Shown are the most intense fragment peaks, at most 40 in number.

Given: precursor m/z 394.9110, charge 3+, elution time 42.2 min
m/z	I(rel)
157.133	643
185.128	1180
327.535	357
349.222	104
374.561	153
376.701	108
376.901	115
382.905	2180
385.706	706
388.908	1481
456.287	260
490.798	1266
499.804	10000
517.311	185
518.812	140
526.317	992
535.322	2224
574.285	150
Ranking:
  LASTLVHSVKK	0.99
Modifications: none; Chemical formula: C53H95N15O15; Theoretical neutral mass: 1181.7132 Da; Precursor error: -1.7 ppm; Share of listed intensity explained: 82%; Backbone bonds with an ion: 5 of 10; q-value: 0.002; Protein: Bcl-2-associated transcription factor 1 (Bclaf1, Q8K019); Location: 569-579
Peak identities: 349.222 -> y6++, 456.287 -> y8++, 499.804 -> y9++, 535.322 -> y10++, 185.128 -> b2, 518.812 -> b10++, 490.798 -> y9-H2O++, 526.317 -> y10-H2O++, 157.133 -> a2, 388.908 -> p-H2O+++

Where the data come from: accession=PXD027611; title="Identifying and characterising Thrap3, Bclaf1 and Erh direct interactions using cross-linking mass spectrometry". The sample material stems from Mus musculus. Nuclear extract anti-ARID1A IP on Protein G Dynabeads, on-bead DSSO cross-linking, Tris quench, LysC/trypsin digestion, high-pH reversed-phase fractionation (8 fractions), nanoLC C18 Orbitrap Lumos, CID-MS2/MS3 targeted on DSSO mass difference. Experimental condition: strain: mouse embryonic stem cells; material: nuclear extract; treatment: DSSO cross-linking; extract: anti-ARID1A immunoprecipitation, high-pH reversed-phase fractionated. Proteins were subjected to digestion with trypsin. MS2 spectra: CID, acquired on Orbitrap Fusion Lumos.